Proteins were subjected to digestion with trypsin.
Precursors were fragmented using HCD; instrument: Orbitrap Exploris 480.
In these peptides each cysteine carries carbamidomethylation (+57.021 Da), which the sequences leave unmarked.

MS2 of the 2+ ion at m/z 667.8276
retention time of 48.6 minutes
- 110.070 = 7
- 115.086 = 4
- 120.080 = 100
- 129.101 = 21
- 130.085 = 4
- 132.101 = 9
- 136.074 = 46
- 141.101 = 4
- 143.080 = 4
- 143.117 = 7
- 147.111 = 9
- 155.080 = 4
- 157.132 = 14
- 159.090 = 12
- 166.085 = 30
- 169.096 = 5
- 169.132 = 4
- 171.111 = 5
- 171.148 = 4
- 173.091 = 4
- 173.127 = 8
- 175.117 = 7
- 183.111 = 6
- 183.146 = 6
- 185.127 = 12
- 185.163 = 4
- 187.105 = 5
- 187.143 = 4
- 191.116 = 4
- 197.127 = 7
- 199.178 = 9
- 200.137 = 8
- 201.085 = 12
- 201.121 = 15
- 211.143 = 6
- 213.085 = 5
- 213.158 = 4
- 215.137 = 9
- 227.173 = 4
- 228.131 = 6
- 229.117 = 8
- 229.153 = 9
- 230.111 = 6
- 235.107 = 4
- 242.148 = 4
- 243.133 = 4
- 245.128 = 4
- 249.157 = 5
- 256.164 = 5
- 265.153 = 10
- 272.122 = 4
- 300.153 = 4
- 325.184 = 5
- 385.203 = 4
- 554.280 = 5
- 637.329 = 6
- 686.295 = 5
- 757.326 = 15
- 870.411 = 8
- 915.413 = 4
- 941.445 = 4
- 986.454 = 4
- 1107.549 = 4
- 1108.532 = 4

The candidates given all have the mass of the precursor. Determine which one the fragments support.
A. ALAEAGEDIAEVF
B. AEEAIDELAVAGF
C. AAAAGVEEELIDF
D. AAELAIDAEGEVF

A
b and y ions with a match: 8 for A, 2 for B, 3 for C and 6 for D.

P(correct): 0.99
Ion assignments:
120.08: immonium F
157.13: a2
166.09: y1
185.13: b2
256.16: b3
265.15: y2
272.12: int AEA
300.15: int DIA
385.20: b4
757.33: b8
870.41: b9
941.45: b10